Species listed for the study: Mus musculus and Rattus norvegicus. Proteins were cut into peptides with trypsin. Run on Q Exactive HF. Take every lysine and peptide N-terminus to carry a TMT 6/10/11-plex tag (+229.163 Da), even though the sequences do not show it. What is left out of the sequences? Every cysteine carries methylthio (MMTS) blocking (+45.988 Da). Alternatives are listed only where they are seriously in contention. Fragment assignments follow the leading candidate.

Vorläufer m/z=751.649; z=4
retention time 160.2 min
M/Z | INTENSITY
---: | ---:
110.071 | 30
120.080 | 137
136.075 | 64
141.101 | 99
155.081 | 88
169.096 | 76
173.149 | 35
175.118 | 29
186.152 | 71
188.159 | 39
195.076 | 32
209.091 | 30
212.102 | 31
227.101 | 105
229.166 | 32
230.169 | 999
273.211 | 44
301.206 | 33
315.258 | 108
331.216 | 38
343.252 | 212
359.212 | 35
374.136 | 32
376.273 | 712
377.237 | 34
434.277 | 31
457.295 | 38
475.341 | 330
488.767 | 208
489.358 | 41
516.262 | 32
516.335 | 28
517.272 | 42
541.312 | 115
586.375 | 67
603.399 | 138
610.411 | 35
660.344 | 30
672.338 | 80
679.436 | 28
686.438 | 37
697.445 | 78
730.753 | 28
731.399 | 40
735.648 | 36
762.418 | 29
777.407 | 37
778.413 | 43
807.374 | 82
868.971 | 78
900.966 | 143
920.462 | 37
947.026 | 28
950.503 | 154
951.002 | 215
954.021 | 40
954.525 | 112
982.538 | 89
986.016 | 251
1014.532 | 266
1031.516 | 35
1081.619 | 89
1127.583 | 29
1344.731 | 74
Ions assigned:
* 212.102 = internal GPG
* 230.169 = tag ion
* 331.216 = a1
* 359.212 = b1
* 374.136 = internal PEM[Oxidation]
* 376.273 = y1
* 475.341 = y2
* 488.767 = y6^2
* 517.272 = y7^2
* 586.375 = y3-NH3
* 603.399 = y3
* 672.338 = b4-CH4SO
* 686.438 = y4-CH4SO
* 735.648 = prec-CH4SO^4
* 807.374 = b5
* 900.966 = b15^2
* 920.462 = b6
* 950.503 = b16^2
* 951.002 = b16^2+i
* 986.016 = b17^2
* 1014.532 = b18^2
* 1127.583 = b20^2
Candidate: EM[Oxidation]TEALGPGTIRDLAVAGPEM[Oxidation]QVK
Confidence in the match: probable, 90%
Modified residues: oxidation on M2 and oxidation on M21
Formula: C123[13C]8H221N31[15N]2O42S2
Monoisotopic mass: 3002.5822 Da
Explained intensity: 62%
Bond coverage: 11 of 23
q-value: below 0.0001
Neutral mass: 3002.567 Da
Residues the ladder does not order: M2-A5, G7-A15, P19-E20